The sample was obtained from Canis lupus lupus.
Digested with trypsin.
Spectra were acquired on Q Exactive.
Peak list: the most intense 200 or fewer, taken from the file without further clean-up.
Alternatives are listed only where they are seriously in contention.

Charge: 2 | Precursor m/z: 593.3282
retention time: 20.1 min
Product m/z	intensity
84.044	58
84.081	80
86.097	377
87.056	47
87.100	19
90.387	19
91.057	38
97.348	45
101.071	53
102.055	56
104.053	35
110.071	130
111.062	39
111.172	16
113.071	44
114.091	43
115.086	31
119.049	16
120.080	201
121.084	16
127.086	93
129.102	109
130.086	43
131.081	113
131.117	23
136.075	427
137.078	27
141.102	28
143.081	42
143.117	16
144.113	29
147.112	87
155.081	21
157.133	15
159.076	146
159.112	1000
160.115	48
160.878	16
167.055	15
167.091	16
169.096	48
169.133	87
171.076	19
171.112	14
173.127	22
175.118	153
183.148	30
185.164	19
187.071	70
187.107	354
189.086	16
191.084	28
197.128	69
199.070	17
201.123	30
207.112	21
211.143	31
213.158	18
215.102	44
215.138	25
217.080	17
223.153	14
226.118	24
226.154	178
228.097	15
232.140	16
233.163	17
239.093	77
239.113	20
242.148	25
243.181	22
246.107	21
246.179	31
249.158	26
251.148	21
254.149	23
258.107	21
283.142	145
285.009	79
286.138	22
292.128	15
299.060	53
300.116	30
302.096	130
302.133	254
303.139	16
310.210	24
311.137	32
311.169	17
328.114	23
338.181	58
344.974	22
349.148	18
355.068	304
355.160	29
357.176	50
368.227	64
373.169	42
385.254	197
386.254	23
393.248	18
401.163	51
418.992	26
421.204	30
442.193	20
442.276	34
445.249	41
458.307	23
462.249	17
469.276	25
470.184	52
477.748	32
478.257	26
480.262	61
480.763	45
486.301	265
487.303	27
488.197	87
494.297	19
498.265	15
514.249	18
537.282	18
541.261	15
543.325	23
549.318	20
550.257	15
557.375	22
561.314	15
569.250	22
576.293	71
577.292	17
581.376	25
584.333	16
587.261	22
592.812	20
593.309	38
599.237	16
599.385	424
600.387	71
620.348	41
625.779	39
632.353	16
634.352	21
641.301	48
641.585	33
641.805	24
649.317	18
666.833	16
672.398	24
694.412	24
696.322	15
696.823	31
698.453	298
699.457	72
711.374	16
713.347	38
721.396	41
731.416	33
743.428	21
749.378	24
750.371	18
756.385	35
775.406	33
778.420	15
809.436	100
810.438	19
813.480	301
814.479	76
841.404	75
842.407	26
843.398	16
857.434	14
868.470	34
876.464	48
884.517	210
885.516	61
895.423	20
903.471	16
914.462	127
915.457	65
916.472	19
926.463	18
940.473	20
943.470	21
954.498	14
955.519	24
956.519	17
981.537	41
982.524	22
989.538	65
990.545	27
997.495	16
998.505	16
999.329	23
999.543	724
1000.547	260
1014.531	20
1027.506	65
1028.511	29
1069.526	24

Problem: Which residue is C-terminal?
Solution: Arginine, R.

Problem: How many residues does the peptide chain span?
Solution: Length: 11 residues.

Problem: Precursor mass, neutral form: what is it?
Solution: 1184.642 Da, where the mass equals 2 times (m/z − 1.00728).

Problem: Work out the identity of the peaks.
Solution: 175.118 [y1], 385.254 [y3], 486.301 [y4], 599.385 [y5], 698.453 [y6], 813.480 [y7], 884.517 [y8], 999.543 [y9], 187.107 [b2], 302.133 [b3], 373.169 [b4], 488.197 [b5], 587.261 [b6], 368.227 [y3-NH3], 469.276 [y4-NH3], 581.376 [y5-H2O], 981.537 [y9-H2O], 982.524 [y9-NH3], 169.096 [b2-H2O], 355.160 [b4-H2O], 470.184 [b5-H2O], 569.250 [b6-H2O], 159.112 [a2], 159.076 [int. DA-CO], 183.148 [int. PI-CO], 185.164 [int. VL-CO], 187.071 [int. DA], 197.128 [int. LT-H2O], 211.143 [int. PI], 213.158 [int. VL], 215.102 [int. VD], 215.138 [int. LT], 286.138 [int. VDA], 302.096 [int. DAD], 401.163 [int. VDAD], 86.097 [imm L/I], 87.100 [imm L/I M+1], 160.115 [a2 M+1], 303.139 [b3 M+1], 386.254 [y3 M+1], 487.303 [y4 M+1], 600.387 [y5 M+1], 699.457 [y6 M+1], 814.479 [y7 M+1], 885.516 [y8 M+1], 1000.547 [y9 M+1]

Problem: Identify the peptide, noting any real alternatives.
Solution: SVDADVLTPIR, 99%